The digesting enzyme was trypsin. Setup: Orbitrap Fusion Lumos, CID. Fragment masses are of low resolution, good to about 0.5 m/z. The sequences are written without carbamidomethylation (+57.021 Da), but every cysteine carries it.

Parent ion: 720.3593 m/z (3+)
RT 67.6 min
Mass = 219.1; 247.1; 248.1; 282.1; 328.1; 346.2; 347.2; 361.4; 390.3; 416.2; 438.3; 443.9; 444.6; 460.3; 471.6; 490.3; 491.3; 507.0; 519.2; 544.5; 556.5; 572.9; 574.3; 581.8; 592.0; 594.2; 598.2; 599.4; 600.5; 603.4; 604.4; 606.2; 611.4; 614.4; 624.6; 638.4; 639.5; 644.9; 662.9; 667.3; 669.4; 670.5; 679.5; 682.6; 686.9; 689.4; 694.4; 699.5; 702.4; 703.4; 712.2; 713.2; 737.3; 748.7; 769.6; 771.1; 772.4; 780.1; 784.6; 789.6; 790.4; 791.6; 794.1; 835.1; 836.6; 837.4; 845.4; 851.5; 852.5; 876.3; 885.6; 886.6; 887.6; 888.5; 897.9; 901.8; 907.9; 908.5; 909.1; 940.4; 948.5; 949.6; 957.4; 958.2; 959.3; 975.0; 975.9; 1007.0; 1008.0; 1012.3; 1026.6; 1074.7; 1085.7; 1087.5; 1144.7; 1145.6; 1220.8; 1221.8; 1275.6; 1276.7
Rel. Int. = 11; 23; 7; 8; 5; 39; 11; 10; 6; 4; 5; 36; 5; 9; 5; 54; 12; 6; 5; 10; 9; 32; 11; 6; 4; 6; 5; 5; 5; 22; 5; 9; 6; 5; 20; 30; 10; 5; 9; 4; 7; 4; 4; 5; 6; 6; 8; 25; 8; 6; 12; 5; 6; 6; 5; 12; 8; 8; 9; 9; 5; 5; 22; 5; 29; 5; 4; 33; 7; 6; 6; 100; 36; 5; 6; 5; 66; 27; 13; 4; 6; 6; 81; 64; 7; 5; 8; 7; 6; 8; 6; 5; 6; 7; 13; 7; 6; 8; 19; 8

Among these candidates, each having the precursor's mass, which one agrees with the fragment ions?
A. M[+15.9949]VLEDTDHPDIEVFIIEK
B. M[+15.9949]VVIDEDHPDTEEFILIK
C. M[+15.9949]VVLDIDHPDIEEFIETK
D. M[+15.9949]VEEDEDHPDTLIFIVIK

Best fit: C

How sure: 0.85
Fragment assignments:
  490.3 y4
  679.5 y11 2+
  907.9 y15 2+
  957.4 y16 2+
  638.4 y16 3+
  247.1 b2
  346.2 b3
  574.3 b5
  328.1 b3-H2O
  669.4 b6-H2O
  219.1 a2
  784.6 y13-H2O 2+ or b7-H2O
  491.3 y4 iso1